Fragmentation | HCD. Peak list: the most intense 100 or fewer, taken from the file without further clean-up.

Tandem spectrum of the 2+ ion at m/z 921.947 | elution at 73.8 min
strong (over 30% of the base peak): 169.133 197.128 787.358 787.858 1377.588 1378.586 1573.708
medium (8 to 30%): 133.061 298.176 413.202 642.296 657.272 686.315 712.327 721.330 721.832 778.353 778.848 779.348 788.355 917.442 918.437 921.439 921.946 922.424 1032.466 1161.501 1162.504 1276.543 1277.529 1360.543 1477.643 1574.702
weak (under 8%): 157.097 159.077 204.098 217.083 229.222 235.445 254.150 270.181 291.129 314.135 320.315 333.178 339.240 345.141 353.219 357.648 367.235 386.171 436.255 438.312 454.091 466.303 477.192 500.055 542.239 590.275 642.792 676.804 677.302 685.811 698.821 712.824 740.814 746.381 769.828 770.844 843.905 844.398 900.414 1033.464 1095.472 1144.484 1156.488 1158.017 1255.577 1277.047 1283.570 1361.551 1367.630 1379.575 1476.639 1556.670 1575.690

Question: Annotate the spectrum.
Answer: 787.358: y15^2; 787.858: y15^2+i; 1377.588: y13; 169.133: int. PV-CO; 1573.708: y15; 1378.586: y13+i; 197.128: int. PV; 1574.702: y15+i; 778.848: y15-NH3^2; 917.442: y9; 778.353: y15-H2O^2; 779.348: y15-NH3^2+i; 1032.466: y10; 1161.501: y11; 1360.543: y13-NH3; 1276.543: y12; 413.202: int. PVTD; 133.061: y1; 788.355: y15^2+2i; 921.946: prec^2; 298.176: int. PVT; 657.272: int. PVTDEN(deam); 1162.504: y11+i; 1477.643: y14+i; 918.437: y9+i; 1556.670: y15-NH3; 1476.639: y14; 1361.551: y13-NH3+i; 270.181: b3; 466.303: b5; 900.414: y9-NH3; 367.235: b4; 1033.464: y10+i; 746.381: y7; 204.098: y2; 291.129: y3; 157.097: b2; 477.192: y5; 1144.484: y11-NH3; 345.141: int. GESA; 339.240: a4; 843.905: y16^2; 590.275: y6; 159.077: int. SA; 217.083: int. TD

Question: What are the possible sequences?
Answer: {"VGIPVTDEN(deam)GNRLGESAN": 0.99}